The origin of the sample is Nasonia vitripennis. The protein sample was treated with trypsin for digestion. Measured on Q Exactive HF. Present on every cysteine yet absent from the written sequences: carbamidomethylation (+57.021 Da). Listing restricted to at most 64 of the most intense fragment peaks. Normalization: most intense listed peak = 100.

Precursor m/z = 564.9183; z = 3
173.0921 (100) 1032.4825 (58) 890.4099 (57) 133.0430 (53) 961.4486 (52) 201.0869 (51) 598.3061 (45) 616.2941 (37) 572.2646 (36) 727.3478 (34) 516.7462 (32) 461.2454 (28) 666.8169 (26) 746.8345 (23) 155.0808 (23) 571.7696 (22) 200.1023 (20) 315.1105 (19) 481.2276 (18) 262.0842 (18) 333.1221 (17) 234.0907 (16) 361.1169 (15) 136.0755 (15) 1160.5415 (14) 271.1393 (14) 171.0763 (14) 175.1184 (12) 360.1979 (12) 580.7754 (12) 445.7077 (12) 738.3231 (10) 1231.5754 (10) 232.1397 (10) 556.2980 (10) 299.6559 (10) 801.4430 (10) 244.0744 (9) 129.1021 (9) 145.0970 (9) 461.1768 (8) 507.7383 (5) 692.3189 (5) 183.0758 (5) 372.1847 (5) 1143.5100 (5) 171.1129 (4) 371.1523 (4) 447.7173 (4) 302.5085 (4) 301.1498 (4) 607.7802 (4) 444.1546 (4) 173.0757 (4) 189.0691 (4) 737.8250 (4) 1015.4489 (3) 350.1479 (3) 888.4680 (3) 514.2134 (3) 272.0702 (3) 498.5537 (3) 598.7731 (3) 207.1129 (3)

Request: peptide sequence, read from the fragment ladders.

For the precursor at m/z 564.9183 in charge state 3+, the neutral mass is 1691.733 Da.

The y series is read from the C-terminus and starts from water plus a proton (19.018):
y1 175.1184: +156.1006 = R
y2 232.1397: +57.0213 = G
y3 360.1979: +128.0582 = Q
y4 461.2454: +101.0475 = T
y5 598.3061: +137.0607 = H
y6 727.3478: +129.0417 = E
y7 890.4099: +163.0621 = Y
y8 961.4486: +71.0387 = A
y9 1032.4825: +71.0339 = A
y10 1160.5415: +128.0590 = Q
y11 1231.5754: +71.0339 = A
Step from the last y ion to MH+: 461.16 = a stretch that the mass alone does not identify

b ladder, starting at 1.007 for a proton, read from the N-terminus:
b2 201.0869: +200.0796 = a gap that may be A + E (this step gives no order)
b3 361.1169: +160.0300 = C(+57.02)

Across the two ladders, b 361.1169 to the complement of y 1231.5754: 101.06 = T

Putting the steps together: (200.0796 Da)CTAQAAYEHTQGR. This is not a full sequence.

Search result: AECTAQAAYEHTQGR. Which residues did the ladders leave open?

AE weighs 200.080, for the gap of 200.0796.
Whole peptide: calculated 1691.732 Da, measured 1691.733.

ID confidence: firm, 99%
Assignments: y(1)+ (175.1184), y(2)+ (232.1397), y(3)+ (360.1979), y(4)+ (461.2454), y(5)+ (598.3061), y(5)++ (299.6559), y(6)+ (727.3478), y(7)+ (890.4099), y(7)++ (445.7077), y(8)+ (961.4486), y(8)++ (481.2276), y(9)+ (1032.4825), y(9)++ (516.7462), y(10)+ (1160.5415), y(10)++ (580.7754), y(11)+ (1231.5754), y(11)++ (616.2941), y(12)++ (666.8169), y(13)++ (746.8345), b(2)+ (201.0869), b(3)+ (361.1169), y(9)-NH3+ (1015.4489), y(9)-H2O++ (507.7383), y(10)-NH3+ (1143.5100), y(10)-H2O++ (571.7696), y(10)-NH3++ (572.2646), y(11)-NH3++ (607.7802), y(13)-H2O++ (737.8250), y(13)-NH3++ (738.3231), b(2)-H2O+ (183.0758), b(4)-H2O+ (444.1546), a(2)+ (173.0921), a(3)+ (333.1221), int AQ (200.1023), int CT-CO (234.0907), int CT-H2O (244.0744), int CT (262.0842), int AQA (271.1393), int TAQ (301.1498), int TAQA (372.1847), int CTAQ (461.1768), immonium C(cam) (133.0430), immonium Y (136.0755)